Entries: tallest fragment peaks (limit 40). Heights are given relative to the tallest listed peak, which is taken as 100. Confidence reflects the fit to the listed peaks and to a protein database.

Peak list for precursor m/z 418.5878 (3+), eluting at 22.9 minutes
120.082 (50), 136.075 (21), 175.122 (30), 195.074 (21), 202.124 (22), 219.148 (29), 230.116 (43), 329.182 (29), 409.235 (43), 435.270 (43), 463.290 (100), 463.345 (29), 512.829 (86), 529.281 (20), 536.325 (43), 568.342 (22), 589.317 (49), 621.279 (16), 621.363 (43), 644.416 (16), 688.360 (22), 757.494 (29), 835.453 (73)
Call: TQVPALEVIKR
Assignment confidence: 99%
Molecular formula: C56H100N16O16 | Theoretical neutral mass: 1252.7503 Da | Mass error: -7.0 ppm | Cleavages seen: 5 of 10 | From protein: GDP dissociation inhibitor (X801_06348, A0A1S8WTQ2) | Residues: 204-214 | Species: Opisthorchis viverrini | Measured neutral mass: 1252.742 Da
Annotated peaks: 463.290 is y8 2+, 512.829 is y9 2+, 230.116 is b2, 175.122 is y1, 329.182 is b3, 757.494 is y6, 568.342 is y10-NH3 2+, 644.416 is y5

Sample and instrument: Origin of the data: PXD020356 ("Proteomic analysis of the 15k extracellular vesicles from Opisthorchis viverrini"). In terms of species, the sample is from Opisthorchis viverrini. The study characterises the proteome of the larger extracellular vesicles (microvesicles pelleting at 15,000 g) released by the liver fluke Opisthorchis viverrini. Vesicles were split into surface-exposed peptides, luminal cargo and membrane-associated proteins, and each fraction was analysed by LC-MS/MS. Conditions of this sample: material: extracellular vesicles pelleting at 15,000 g (microvesicles); extract: EV cargo (luminal) proteins. Protein cleavage by trypsin. Source instrument: TripleTOF 6600.